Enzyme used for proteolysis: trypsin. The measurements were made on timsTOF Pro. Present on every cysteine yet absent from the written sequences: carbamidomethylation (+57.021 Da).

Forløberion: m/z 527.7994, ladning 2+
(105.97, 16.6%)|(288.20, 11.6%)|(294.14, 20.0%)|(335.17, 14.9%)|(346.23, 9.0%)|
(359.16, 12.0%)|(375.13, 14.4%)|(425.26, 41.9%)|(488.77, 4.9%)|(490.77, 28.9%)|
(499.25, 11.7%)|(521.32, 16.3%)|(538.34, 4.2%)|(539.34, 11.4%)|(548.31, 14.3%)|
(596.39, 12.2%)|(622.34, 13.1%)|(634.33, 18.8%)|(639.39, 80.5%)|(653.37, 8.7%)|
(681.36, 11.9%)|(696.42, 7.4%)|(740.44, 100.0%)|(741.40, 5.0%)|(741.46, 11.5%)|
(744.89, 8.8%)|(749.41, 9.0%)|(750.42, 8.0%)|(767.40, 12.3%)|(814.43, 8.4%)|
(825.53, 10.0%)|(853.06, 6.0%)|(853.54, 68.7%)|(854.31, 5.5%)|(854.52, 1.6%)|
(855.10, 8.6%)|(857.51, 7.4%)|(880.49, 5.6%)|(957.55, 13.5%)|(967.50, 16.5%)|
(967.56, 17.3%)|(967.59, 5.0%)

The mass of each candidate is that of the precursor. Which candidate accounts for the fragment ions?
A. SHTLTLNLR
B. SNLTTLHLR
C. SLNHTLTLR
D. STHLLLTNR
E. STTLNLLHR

Best fit: B
The matched b and y ions number 5 for A, 8 for B, 5 for C, 2 for D and 4 for E.

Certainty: very strong
Assignments: 288.20 [y2], 425.26 [y3], 538.34 [y4], 639.39 [y5], 740.44 [y6], 967.56 [y8], 767.40 [b7], 880.49 [b8], 521.32 [y4-NH3], 499.25 [b5-H2O]